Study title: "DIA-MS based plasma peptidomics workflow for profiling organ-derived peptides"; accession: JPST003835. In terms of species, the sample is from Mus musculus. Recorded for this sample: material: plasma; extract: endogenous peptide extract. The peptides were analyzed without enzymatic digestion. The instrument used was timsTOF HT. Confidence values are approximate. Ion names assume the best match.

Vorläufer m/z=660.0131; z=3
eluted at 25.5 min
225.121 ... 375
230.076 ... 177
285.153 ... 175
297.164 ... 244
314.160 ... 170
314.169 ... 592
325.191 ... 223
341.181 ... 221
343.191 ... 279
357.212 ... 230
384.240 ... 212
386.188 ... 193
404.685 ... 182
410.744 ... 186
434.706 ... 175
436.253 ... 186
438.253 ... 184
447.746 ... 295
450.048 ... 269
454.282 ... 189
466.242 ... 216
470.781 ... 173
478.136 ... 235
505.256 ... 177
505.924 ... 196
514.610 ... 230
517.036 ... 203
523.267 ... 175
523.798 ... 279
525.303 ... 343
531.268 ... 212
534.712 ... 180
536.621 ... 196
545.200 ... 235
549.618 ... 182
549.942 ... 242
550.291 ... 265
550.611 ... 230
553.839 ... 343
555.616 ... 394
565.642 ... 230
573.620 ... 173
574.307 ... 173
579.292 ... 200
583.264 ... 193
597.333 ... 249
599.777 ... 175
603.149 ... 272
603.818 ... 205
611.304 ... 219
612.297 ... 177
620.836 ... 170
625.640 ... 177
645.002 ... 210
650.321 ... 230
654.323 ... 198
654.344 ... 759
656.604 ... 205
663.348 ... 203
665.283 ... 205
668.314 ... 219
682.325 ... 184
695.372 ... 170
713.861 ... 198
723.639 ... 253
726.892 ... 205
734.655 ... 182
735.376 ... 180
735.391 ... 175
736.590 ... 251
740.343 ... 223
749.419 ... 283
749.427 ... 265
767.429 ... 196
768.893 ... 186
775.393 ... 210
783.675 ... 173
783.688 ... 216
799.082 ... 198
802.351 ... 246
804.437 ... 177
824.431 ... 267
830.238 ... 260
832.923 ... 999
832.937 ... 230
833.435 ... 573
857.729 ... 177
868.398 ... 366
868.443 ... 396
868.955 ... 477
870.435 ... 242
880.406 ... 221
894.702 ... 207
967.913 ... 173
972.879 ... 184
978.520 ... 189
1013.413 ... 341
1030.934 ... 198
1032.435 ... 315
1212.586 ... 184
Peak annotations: 832.923 (y14^2); 654.344 (b6); 314.169 (b3); 868.443 (y15^2); 225.121 (b2-H2O); 868.398 (y7); 749.419 (b7-H2O); 824.431 (y14-NH3^2); 357.212 (internal DKL); 740.343 (y6); 341.181 (internal PDK); 611.304 (y5); 775.393 (y13-H2O^2); 726.892 (y12^2); 654.323 (y11-NH3^2); 767.429 (b7); 434.706 (y7^2)
Peptide call: ELAPDKLPFVQENGRHQ
Match confidence: confident, 99%
Modified residues: none
Elemental formula: C87H136N26O27
Monoisotopic mass: 1977.0068 Da
Share of listed intensity explained: 24%
Bond coverage: 8 of 16
Protein: Inter-alpha-trypsin inhibitor heavy chain H2 (Itih2, Q61703)
Protein's organism: Mus musculus
Order taken from the database: E1-L2, P4-D5, P8-V10, N13-Q17